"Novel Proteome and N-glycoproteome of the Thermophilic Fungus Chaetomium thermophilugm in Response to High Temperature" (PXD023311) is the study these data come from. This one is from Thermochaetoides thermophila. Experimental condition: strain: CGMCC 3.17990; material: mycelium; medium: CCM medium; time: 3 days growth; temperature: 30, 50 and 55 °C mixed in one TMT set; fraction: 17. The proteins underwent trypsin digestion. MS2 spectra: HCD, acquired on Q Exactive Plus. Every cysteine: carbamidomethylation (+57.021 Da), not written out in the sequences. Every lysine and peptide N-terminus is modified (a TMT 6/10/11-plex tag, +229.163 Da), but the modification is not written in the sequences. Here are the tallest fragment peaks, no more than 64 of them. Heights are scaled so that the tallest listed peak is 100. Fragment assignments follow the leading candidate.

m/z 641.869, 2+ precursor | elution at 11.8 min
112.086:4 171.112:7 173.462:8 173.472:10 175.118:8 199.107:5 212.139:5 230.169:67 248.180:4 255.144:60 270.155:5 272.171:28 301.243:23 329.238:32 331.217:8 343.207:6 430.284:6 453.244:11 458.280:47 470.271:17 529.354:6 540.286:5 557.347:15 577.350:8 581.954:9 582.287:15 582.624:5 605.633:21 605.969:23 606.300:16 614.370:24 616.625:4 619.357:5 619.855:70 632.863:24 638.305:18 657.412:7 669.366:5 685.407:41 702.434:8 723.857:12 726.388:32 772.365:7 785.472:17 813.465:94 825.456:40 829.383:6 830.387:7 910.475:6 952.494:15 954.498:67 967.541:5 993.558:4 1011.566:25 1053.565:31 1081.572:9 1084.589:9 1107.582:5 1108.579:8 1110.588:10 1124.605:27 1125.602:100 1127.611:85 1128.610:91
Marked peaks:
* 175.12 = y1+
* 272.17 = y2+
* 470.27 = y4+
* 669.37 = y6+
* 726.39 = y7+
* 825.46 = y8+
* 954.50 = y9+
* 329.24 = b1+
* 458.28 = b2+
* 557.35 = b3+
* 614.37 = b4+
* 685.41 = b5+
* 813.47 = b6+
* 1011.57 = b8+
* 255.14 = y2-NH3+
* 453.24 = y4-NH3+
* 993.56 = b8-H2O+
* 301.24 = a1+
* 430.28 = a2+
* 529.35 = a3+
* 657.41 = a5+
* 785.47 = a6+
* 632.86 = prec-H2O++
* 171.11 = int. PT-CO
* 199.11 = int. PT
* 112.09 = immonium R-NH3
* 230.17 = cleaved tag
Suggested sequence: VEVGAQPTPR
Confidence in the match: very high
Modified residues: only the fixed ones | Theoretical neutral mass: 1281.7244 Da | Neutral mass: 1281.723 Da